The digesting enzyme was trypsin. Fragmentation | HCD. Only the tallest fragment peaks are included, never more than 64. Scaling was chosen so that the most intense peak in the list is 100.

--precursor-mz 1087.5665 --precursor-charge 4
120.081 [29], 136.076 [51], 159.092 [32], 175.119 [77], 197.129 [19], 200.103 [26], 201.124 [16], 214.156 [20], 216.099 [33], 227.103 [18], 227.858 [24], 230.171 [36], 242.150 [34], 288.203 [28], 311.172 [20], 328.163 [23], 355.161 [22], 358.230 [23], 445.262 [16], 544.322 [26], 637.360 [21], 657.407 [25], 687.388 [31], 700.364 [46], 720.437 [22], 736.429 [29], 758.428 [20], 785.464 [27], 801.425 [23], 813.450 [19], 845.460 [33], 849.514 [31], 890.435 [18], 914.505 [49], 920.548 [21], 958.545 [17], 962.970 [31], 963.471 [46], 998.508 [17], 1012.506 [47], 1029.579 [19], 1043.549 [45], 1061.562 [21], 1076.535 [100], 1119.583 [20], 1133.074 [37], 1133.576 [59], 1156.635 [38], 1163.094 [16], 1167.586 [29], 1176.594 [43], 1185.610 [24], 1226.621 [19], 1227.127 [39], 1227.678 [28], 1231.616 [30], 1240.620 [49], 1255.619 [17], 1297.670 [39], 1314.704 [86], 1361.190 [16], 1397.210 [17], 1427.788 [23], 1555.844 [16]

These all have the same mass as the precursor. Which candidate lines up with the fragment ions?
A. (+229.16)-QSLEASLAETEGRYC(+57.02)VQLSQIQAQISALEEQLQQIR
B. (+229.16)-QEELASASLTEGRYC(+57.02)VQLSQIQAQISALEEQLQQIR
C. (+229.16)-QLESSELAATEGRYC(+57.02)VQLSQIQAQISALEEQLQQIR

Choose A, (+229.16)-QSLEASLAETEGRYC(+57.02)VQLSQIQAQISALEEQLQQIR. Per candidate, the matched b and y ions number 27 for A, 21 for B and 22 for C.

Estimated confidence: very strong, 99%
Peak labels: imm Y 136.076, y(1) 175.119, QA internal 200.103, SL internal 201.124, QL-CO internal 214.156, SQ internal 216.099, whole tag 230.171, QL internal 242.150, y(2) 288.203, QAQ internal 328.163, b(1) 358.230, b(2) 445.262, y(4) 544.322, y(5) 657.407, b(4) 687.388, b(5) 758.428, y(6) 785.464, b(13)^2 801.425, b(6) 845.460, y(7) 914.505, b(7) 958.545, b(15)^2 962.970, b(15)^2 isotope 963.471, b(16)^2 1012.506, b(8) 1029.579, y(8) 1043.549, b(17)^2 1076.535, b(18)^2 1133.074, b(18)^2 isotope 1133.576, y(9) 1156.635, b(19)-H2O^2 1167.586, b(19)^2 1176.594, y(10) 1227.678, b(20)-H2O^2 1231.616, b(20)^2 1240.620, y(11)-NH3 1297.670, y(11) 1314.704, b(22)^2 1361.190, y(12) 1427.788, y(13) 1555.844